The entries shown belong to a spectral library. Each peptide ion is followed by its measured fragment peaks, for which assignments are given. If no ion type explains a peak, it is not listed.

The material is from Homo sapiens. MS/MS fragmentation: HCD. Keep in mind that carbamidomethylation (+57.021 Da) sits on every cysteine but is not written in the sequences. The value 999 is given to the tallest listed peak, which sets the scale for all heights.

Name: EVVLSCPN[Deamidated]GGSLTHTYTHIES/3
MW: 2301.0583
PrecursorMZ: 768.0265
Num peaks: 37
110.071 182 immonium H
133.043 174 immonium C(cam)
136.075 481 immonium Y
185.164 212 internal-VL-CO
201.123 868 a2
211.107 155 b2-H2O
213.159 151 internal-VL
215.139 71 internal-LT
217.081 87 y2-H2O
220.074 67 internal-SC-CO
229.118 999 b2
243.133 106 internal-IE
248.069 186 internal-SC
300.191 67 a3
310.175 349 b3-H2O
328.186 522 b3
423.259 107 b4-H2O
441.269 80 b4
485.233 97 y4
510.292 73 b5-H2O
586.276 71 y5
701.833 145 y13++
749.335 91 y6
798.870 132 y15-H2O++
807.872 922 y15++
850.392 65 y7
878.882 187 y16-H2O++
887.885 239 y16++
922.397 63 y17-H2O++
931.402 330 y17++
987.461 86 y8
987.948 137 y18++
988.446 239 y18++ isotope
1037.485 73 y19++
1088.512 85 y9
1402.659 63 y13
1614.749 105 y15
Match probability: 99%